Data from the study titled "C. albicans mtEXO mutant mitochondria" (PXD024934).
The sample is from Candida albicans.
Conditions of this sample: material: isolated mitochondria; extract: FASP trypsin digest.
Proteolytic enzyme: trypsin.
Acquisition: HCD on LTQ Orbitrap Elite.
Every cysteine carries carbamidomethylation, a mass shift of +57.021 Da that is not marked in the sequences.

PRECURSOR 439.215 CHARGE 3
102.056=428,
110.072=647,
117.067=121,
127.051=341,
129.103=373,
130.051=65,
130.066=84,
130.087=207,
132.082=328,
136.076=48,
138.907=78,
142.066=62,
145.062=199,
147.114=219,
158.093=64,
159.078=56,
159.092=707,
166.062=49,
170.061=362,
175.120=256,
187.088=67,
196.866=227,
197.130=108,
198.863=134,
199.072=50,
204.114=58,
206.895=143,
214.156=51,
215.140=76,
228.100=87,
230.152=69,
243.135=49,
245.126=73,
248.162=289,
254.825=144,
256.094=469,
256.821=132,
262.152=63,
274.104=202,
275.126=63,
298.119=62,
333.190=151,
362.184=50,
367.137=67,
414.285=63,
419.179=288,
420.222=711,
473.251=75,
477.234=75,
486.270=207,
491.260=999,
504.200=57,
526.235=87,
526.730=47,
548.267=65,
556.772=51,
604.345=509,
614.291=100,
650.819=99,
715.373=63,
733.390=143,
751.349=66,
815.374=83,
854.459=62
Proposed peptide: WQIHHHNDTK [95%]
PTMs: none
Elemental formula: C58H82N20O16
Intensity explained: 27%
Backbone bonds with an ion: 5 of 9
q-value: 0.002
From protein: NADH dehydrogenase [ubiquinone] 1 alpha subcomplex subunit (CAALFM_C302190CA, Q5AJG7)
Observed mass: 1314.623 Da
Order taken from the database: W1-H4, N7-D8
Labelled peaks: Imm-H (110.07); y1-H2O (129.10); y1-NH3 (130.09); y1 (147.11); Imm-W (159.09); y2-H2O (230.15); y2 (248.16); b2-NH3 (298.12); internal HND (367.14); y4 (477.23); internal HHND (504.20); b8-NH3^2 (526.24); b4-NH3 (548.27); y9-NH3^2 (556.77); y5 (614.29); y6 (751.35)